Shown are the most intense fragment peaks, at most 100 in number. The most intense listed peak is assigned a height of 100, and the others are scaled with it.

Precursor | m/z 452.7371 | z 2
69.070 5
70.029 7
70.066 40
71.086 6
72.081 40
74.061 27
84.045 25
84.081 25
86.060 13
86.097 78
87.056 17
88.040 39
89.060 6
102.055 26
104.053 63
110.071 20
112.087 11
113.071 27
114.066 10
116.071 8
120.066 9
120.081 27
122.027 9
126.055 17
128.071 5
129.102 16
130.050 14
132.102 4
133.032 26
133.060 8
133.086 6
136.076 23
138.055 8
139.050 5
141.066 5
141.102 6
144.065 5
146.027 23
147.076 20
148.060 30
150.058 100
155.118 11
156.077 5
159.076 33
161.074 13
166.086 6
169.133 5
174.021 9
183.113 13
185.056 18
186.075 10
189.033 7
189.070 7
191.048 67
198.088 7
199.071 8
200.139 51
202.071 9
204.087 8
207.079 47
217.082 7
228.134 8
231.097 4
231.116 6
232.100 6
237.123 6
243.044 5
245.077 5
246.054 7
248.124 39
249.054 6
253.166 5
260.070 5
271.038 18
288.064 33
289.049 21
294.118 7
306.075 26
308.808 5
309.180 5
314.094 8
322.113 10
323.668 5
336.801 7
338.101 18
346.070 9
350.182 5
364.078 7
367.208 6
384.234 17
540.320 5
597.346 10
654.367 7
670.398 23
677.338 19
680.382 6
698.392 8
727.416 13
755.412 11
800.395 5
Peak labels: y1+ (150.058) | y2+ (207.079) | y7+ (677.338) | b2+ (228.134) | b3+ (384.234) | b5+ (540.320) | b6+ (597.346) | b7+ (698.392) | b8+ (755.412) | y2-H2O+ (189.070) | b3-NH3+ (367.208) | b7-H2O+ (680.382) | a1+ (87.056) | a2+ (200.139) | a7+ (670.398) | a8+ (727.416) | Imm-V (72.081) | Imm-T (74.061) | Imm-L/I (86.097) | Imm-M (104.053) | Imm-R-NH3 (112.087)
Peptide call: NIRVGGTGM
Estimated confidence: fairly high
Mods: none
Mass error: +0.0 ppm
Matched intensity: 35%
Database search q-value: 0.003
Source protein: Uromodulin (UMOD, P07911)
Residues: 447-455
Neutral mass: 903.460 Da

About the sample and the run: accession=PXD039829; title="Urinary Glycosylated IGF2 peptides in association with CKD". Sample from Homo sapiens. The sample: material: urine; method: CE-MS/MS, Orbitrap Velos, positive mode, HCD. No enzymatic digestion preceded the measurement of these peptides.